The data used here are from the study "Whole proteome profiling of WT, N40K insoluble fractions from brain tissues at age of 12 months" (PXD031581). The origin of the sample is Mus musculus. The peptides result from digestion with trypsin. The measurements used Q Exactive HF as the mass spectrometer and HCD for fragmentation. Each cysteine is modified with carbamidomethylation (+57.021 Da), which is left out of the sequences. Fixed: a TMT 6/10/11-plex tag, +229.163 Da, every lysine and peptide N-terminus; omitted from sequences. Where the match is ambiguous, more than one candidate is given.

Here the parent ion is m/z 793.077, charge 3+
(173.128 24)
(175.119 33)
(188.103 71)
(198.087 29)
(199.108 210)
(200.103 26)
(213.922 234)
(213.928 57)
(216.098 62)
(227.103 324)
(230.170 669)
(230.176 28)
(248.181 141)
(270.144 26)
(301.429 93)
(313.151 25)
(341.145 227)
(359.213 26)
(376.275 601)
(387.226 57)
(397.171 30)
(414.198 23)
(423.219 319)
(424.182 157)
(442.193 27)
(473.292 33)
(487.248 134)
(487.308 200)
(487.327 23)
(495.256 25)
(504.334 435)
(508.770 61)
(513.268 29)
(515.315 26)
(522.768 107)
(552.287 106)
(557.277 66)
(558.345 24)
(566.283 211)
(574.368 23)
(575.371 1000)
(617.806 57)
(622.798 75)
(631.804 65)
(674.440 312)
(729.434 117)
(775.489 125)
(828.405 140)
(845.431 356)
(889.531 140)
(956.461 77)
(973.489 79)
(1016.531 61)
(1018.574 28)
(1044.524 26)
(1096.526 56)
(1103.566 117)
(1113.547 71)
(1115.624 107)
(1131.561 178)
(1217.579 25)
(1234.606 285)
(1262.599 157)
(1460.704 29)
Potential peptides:
* ERNTDQASMPENTVAQK, probability 0.99
Monoisotopic mass: 2376.2109 Da
Bonds covered: 14 of 16
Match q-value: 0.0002
Protein's organism: Mus musculus
Observed mass: 2376.209 Da
Fragment annotation: internal NT-CO = 188.103 | internal NT-H2O = 198.087 | internal PE-CO = 199.108 | internal QA = 200.103 | internal NT = 216.098 | internal PE = 227.103 | tag ion = 230.170 | internal PEN = 341.145 | b1 = 359.213 | y1 = 376.275 | b5^2 = 423.219 | internal PENT = 442.193 | b6^2 = 487.248 | y2-NH3 = 487.308 | y2 = 504.334 | b2 = 515.315 | b7^2 = 522.768 | b8-H2O^2 = 557.277 | y3-NH3 = 558.345 | b8^2 = 566.283 | y3 = 575.371 | b9-H2O^2 = 622.798 | b9^2 = 631.804 | y4 = 674.440 | y5 = 775.489 | b5-NH3 = 828.405 | b5 = 845.431 | y6 = 889.531 | b6-NH3 = 956.461 | b6 = 973.489 | a7 = 1016.531 | y7 = 1018.574 | b7 = 1044.524 | a8 = 1103.566 | b8-H2O = 1113.547 | y8 = 1115.624 | b8 = 1131.561 | a9 = 1234.606 | b9 = 1262.599